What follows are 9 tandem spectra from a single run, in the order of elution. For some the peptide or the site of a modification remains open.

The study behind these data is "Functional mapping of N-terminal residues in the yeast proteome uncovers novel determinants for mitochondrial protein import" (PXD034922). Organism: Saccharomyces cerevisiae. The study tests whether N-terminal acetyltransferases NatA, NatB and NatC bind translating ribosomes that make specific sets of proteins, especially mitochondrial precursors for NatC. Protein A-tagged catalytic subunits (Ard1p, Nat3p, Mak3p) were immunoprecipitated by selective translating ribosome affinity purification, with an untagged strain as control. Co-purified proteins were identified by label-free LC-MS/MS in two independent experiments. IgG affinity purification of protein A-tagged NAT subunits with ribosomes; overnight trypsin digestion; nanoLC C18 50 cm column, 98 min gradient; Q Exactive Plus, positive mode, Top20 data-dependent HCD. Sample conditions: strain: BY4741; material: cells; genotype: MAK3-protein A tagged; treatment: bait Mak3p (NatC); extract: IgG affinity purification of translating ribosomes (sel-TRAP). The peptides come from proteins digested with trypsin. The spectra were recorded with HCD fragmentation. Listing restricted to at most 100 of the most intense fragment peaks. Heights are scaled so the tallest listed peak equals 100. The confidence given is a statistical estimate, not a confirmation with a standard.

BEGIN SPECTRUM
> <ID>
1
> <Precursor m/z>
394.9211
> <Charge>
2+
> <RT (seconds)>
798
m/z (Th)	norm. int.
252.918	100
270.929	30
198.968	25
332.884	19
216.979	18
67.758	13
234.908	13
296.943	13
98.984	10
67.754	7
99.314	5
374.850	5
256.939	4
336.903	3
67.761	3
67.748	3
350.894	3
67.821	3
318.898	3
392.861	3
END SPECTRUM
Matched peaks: none
Match: unassigned

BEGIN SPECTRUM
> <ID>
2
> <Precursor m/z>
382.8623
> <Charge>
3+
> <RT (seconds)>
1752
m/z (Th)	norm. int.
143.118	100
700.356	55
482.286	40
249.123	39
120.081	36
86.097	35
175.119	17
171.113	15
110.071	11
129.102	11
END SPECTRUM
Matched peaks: y1 +R at 175.119, y4 +GHI at 482.286, y6 +SM at 700.356, b2 +AV at 171.113, a2 at 143.118, immonium L/I at 86.097, immonium H at 110.071, immonium F at 120.081
Match: AVEFSMGHIR (prob. 90%)

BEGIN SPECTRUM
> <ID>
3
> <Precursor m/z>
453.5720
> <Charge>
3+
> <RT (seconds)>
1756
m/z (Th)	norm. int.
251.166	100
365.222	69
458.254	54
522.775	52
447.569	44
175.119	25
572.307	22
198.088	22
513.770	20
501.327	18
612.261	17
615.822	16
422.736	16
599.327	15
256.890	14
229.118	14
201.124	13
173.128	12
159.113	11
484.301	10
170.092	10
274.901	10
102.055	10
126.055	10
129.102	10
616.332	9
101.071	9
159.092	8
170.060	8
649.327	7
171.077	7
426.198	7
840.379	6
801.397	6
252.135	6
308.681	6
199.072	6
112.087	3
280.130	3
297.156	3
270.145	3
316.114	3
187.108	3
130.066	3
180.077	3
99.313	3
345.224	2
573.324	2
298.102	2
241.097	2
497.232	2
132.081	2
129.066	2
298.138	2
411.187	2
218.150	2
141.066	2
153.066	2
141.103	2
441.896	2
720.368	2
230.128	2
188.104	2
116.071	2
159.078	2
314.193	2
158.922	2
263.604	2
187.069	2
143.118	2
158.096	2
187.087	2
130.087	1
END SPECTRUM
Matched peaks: none
Match: no reliable match

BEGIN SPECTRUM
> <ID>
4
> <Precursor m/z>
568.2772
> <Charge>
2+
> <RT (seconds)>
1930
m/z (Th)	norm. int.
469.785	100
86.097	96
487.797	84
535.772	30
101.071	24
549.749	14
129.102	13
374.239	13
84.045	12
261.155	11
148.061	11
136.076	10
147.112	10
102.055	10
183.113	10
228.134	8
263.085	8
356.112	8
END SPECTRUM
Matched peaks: none
Match: none found

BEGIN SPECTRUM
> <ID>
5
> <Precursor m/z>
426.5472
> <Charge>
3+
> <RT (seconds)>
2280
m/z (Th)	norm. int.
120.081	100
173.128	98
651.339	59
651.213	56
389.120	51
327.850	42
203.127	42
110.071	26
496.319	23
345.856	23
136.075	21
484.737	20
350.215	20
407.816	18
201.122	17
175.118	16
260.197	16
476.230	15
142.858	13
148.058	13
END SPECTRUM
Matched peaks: none
Match: unidentified

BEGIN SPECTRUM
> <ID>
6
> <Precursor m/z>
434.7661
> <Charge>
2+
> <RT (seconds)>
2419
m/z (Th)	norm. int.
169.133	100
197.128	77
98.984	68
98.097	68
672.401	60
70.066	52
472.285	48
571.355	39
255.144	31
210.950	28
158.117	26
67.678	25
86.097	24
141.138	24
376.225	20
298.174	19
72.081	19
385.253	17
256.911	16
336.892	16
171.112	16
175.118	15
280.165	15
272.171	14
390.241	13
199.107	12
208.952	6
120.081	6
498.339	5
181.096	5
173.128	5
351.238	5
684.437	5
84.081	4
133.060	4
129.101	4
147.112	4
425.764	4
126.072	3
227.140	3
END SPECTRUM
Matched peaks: none
Match: no peptide assigned

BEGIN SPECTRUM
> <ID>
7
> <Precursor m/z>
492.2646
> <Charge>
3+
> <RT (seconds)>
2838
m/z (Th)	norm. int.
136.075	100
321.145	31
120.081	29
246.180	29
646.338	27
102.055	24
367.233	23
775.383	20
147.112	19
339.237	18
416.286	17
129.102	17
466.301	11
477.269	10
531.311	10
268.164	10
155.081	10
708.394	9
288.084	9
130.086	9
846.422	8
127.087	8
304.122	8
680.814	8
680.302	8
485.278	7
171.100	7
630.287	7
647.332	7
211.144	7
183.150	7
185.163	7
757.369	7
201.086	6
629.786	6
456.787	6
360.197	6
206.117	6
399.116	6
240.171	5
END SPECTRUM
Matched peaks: none
Match: no peptide assigned

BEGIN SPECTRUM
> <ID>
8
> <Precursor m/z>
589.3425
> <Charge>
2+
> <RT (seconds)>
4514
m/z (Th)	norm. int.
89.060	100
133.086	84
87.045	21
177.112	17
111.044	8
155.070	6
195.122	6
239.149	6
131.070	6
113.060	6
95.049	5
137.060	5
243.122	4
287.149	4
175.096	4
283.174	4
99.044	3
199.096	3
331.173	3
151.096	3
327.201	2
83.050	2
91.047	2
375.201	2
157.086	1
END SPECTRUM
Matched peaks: none
Match: no peptide assigned

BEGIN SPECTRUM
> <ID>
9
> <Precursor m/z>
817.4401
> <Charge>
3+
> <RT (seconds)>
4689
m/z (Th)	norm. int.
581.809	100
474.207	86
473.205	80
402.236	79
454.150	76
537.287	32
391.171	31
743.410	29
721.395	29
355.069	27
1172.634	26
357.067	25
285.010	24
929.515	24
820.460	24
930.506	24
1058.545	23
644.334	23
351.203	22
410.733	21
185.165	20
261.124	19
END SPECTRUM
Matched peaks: none
Match: unidentified